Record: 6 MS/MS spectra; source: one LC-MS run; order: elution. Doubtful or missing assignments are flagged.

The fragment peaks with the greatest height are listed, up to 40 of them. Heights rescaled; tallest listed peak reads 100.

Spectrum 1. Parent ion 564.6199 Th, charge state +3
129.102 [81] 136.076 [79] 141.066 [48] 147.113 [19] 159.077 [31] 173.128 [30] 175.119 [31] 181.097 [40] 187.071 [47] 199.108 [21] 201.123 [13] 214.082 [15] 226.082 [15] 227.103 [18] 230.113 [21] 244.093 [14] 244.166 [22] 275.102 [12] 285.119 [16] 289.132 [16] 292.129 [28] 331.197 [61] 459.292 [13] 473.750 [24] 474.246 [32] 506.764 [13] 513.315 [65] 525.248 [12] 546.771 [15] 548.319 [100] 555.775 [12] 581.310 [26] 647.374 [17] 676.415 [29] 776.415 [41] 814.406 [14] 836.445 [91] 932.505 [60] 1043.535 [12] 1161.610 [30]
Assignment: ADGSSITQGVDTTKPSK
Match probability: 75%
Annotated peaks: 129.10 -> y1-H2O+, 147.11 -> y1+, 159.08 -> a2+, 187.07 -> b2+, 226.08 -> b3-H2O+, 244.09 -> b3+, 331.20 -> y3+, 459.29 -> y4+, 581.31 -> y11++, 776.42 -> y7+, 932.51 -> y9+, 1043.54 -> y10-NH3+, 1161.61 -> y11+

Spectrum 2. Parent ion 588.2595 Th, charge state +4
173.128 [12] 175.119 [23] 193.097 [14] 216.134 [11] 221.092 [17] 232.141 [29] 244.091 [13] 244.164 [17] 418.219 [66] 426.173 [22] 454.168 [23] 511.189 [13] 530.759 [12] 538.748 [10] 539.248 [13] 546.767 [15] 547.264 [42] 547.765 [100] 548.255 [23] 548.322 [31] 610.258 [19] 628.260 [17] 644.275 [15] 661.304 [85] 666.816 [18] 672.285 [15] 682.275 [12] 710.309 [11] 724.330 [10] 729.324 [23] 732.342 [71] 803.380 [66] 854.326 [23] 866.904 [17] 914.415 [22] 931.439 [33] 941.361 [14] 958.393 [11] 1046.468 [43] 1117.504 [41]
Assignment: YGDSGHGVEDSKADQAANEWGR as its M+1 isotope
Match probability: 99%
PTMs: none
Calculated mass: 2348.0054 Da
Bond coverage: 15 of 21
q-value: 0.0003
Residues the ladder does not order: D3-H6, G7-E9, S11-K12
Annotated peaks: 175.12 -> y1+, 193.10 -> a2+, 216.13 -> int(SK), 221.09 -> b2+, 232.14 -> y2+, 244.09 -> int(DQ), 418.22 -> y3+, 547.26 -> y4+, 644.28 -> y5-NH3+, 661.30 -> y5+, 666.82 -> y12++, 710.31 -> y20+++, 724.33 -> y13++, 729.32 -> y21+++, 732.34 -> y6+, 803.38 -> y7+, 866.90 -> y16++, 914.42 -> y8-NH3+, 931.44 -> y8+, 1046.47 -> y9+, 1117.50 -> y10+

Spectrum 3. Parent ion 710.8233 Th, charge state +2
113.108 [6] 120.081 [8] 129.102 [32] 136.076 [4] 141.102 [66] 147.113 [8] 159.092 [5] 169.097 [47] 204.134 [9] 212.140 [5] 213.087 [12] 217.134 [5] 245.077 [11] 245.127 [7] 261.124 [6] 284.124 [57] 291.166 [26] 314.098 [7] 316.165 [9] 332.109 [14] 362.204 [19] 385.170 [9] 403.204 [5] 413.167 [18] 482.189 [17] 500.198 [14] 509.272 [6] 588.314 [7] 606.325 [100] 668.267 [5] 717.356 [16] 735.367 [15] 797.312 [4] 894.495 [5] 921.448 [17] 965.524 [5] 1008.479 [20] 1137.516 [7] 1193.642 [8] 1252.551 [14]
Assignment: (+26)-AADESWEPFASGK
Match probability: 90%
PTMs: an acetaldehyde adduct on the N-terminus
Calculated mass: 1419.6307 Da
Bond coverage: 11 of 12
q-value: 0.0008
Residues the ladder does not order: A1-A2
Annotated peaks: 120.08 -> immonium F, 129.10 -> y1-H2O+, 141.10 -> a2+, 147.11 -> y1+, 159.09 -> immonium W, 169.10 -> b2+, 204.13 -> y2+, 217.13 -> int(PF-CO), 245.08 -> int(DE), 245.13 -> int(PF), 284.12 -> b3+, 291.17 -> y3+, 314.10 -> int(DES-H2O), 316.17 -> int(PFA), 332.11 -> int(DES), 362.20 -> y4+, 385.17 -> a4+, 413.17 -> b4+, 482.19 -> b5-H2O+, 500.20 -> b5+, 509.27 -> y5+, 588.31 -> y6-H2O+, 606.33 -> y6+, 668.27 -> b6-H2O+, 717.36 -> y7-H2O+, 735.37 -> y7+, 797.31 -> b7-H2O+, 921.45 -> y8+, 1008.48 -> y9+, 1137.52 -> y10+, 1252.55 -> y11+

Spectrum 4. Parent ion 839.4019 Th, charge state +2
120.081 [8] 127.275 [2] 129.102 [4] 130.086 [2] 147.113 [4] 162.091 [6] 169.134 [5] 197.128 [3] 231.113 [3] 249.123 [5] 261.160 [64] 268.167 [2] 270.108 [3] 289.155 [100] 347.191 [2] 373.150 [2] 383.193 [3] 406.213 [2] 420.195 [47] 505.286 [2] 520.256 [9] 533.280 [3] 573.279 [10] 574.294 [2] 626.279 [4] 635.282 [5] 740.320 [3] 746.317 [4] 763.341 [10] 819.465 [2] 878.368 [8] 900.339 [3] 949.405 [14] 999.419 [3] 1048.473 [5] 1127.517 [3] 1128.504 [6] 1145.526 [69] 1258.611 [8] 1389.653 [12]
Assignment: (+26)-YVMLPVADQDNC(cam)VK
Match probability: 85%
PTMs: an acetaldehyde adduct on the N-terminus and carbamidomethylation on C12
Calculated mass: 1676.7902 Da
Bond coverage: 11 of 13
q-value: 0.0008
Residues the ladder does not order: Y1-V2, C12-V13
Annotated peaks: 129.10 -> y1-H2O+, 130.09 -> y1-NH3+, 147.11 -> y1+, 162.09 -> a1+, 169.13 -> int(PV-CO), 197.13 -> int(PV), 261.16 -> a2+, 268.17 -> int(PVA), 289.16 -> b2+, 383.19 -> int(PVAD), 406.21 -> y3+, 420.20 -> b3+, 505.29 -> a4+, 520.26 -> y4+, 533.28 -> b4+, 626.28 -> int(PVADQD), 635.28 -> y5+, 746.32 -> y6-NH3+, 763.34 -> y6+, 878.37 -> y7+, 949.41 -> y8+, 1048.47 -> y9+, 1127.52 -> y10-H2O+, 1128.50 -> y10-NH3+, 1145.53 -> y10+, 1258.61 -> y11+, 1389.65 -> y12+

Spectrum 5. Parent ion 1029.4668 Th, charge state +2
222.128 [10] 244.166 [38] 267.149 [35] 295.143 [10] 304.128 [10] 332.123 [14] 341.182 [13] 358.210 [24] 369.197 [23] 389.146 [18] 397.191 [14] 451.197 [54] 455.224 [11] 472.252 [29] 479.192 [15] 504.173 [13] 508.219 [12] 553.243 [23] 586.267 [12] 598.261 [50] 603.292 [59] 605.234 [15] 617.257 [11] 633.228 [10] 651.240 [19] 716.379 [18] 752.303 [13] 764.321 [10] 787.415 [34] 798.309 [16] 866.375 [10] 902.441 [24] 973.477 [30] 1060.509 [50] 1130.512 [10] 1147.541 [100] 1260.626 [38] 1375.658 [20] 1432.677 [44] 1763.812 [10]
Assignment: FFD(-h2o)SFGDLSSADAIMNNPK
Match probability: 45%
Close rivals: FFDS(-h2o)FGDLSSADAIMNNPK 40%
Annotated peaks (best match): 244.17 -> y2+, 267.15 -> a2+, 295.14 -> b2+, 332.12 -> int(FD(-h2o)S), 341.18 -> y3-NH3+, 358.21 -> y3+, 389.15 -> int(D(-h2o)SFG), 451.20 -> a4+, 455.22 -> y4-NH3+, 472.25 -> y4+, 479.19 -> b4+, 586.27 -> y5-NH3+, 603.29 -> y5+, 716.38 -> y6+, 787.42 -> y7+, 798.31 -> b7+, 902.44 -> y8+, 973.48 -> y9+, 1060.51 -> y10+, 1130.51 -> y11-NH3+, 1147.54 -> y11+, 1260.63 -> y12+, 1375.66 -> y13+, 1432.68 -> y14+

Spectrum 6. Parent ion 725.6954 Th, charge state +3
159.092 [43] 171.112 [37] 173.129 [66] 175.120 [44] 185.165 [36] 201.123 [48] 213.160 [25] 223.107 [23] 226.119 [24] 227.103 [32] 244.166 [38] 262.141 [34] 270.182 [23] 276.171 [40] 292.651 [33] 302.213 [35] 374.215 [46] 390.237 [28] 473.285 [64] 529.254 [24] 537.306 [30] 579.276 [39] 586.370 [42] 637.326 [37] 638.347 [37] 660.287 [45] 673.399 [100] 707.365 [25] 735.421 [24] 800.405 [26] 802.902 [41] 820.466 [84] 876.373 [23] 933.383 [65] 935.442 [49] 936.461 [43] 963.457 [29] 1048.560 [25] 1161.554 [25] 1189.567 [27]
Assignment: LAQDM(ox)MAFTTDLFSLVAQR as its M+1 isotope
Match probability: 50%
Close rivals: LAQDMM(ox)AFTTDLFSLVAQR as its M+1 isotope 40%
Protein match: Serpin family F member 2 (SERPINF2, A0A452RKW1)
Residues: 82-100
Annotated peaks (best match): 175.12 -> y1+, 374.22 -> y3+, 473.29 -> y4+, 586.37 -> y5+, 673.40 -> y6+, 800.41 -> y14++, 820.47 -> y7+, 1048.56 -> y9+

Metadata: This sample is of Ursus arctos arctos origin. Sample details: material: blood plasma (EDTA); extract: 50K MWCO filter permeate. Digest: trypsin. These are HCD spectra acquired on Q Exactive HF.